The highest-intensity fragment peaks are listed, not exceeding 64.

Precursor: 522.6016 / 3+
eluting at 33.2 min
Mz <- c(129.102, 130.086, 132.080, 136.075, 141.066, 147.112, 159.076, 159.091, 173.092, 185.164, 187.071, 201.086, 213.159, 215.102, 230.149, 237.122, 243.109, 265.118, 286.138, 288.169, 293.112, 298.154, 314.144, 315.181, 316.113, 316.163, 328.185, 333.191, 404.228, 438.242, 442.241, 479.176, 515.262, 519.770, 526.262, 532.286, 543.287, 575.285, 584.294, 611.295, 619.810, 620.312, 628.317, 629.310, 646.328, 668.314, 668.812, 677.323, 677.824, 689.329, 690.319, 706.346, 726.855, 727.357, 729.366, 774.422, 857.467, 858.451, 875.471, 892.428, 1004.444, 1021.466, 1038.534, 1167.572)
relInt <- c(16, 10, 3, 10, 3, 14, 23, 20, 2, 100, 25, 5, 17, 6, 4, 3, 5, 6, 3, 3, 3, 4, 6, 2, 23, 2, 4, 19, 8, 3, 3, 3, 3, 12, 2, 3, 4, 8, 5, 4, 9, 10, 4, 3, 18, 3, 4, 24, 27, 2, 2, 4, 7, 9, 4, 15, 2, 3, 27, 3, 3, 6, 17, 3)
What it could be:
- LVDAEYTKNQAWK 0.99
Modified residues: none | Protein: Protein O-glucosyltransferase 1 (POGLUT1, Q8NBL1) | Protein's organism: Homo sapiens | Measured neutral mass: 1564.783 Da | Order not fixed by the main ion series: none
Annotation:
* 147.112 = y1+
* 333.191 = y2+
* 404.228 = y3+
* 532.286 = y4+
* 646.328 = y5+
* 774.422 = y6+
* 875.471 = y7+
* 438.242 = y7++
* 1038.534 = y8+
* 519.770 = y8++
* 1167.572 = y9+
* 584.294 = y9++
* 619.810 = y10++
* 677.323 = y11++
* 726.855 = y12++
* 213.159 = b2+
* 328.185 = b3+
* 129.102 = y1-H2O+
* 130.086 = y1-NH3+
* 315.181 = y2-H2O+
* 316.163 = y2-NH3+
* 515.262 = y4-NH3+
* 857.467 = y7-H2O+
* 858.451 = y7-NH3+
* 575.285 = y9-H2O++
* 611.295 = y10-NH3++
* 668.314 = y11-H2O++
* 668.812 = y11-NH3++
* 185.164 = a2+
* 159.076 = DA-CO internal
* 173.092 = AE-CO internal
* 187.071 = DA internal
* 201.086 = AE internal
* 215.102 = VD internal
* 230.149 = TK internal
* 237.122 = YT-CO internal
* 243.109 = NQ internal
* 265.118 = YT internal
* 286.138 = VDA internal
* 293.112 = EY internal
* 314.144 = NQA internal
* 316.113 = DAE internal
* 442.241 = KNQA internal
* 479.176 = DAEY internal
* 136.075 = Y immonium
* 159.091 = W immonium
* 620.312 = y10++ isotope
* 677.824 = y11++ isotope
* 727.357 = y12++ isotope

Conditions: Sampled organism(s): Homo sapiens. The digest was prepared with trypsin. Fragmentation used: HCD.